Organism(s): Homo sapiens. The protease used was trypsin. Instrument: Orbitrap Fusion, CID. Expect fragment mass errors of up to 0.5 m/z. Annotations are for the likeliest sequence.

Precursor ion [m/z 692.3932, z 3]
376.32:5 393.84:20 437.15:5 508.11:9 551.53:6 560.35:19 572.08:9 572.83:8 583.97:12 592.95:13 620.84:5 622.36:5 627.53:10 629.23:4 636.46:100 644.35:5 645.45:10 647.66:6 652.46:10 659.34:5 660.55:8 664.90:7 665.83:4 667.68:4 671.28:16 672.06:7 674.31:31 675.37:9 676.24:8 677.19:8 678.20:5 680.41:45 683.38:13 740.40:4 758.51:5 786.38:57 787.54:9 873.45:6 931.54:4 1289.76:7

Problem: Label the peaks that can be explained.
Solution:
y1 376.32
b5^2+ or y5^2+ 393.84
y6^2+ 437.15
b7^2+ 508.11
b8^2+ 551.53
y3 560.35
b9-H2O^2+ 592.95
b10-H2O^2+ or y10-H2O^2+ 636.46
y10^2+ or b10^2+ 645.45
y4-H2O 671.28
y5 or b5 786.38
y6 873.45

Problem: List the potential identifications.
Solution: (tmt)-SVLK(ac)SVESTSPEPSK(tmt)
Assignment confidence: 99%
Next best: none

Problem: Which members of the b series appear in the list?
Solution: b7 and b8.

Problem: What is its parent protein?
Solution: Protein SON (SON, P18583), residues 274 to 288.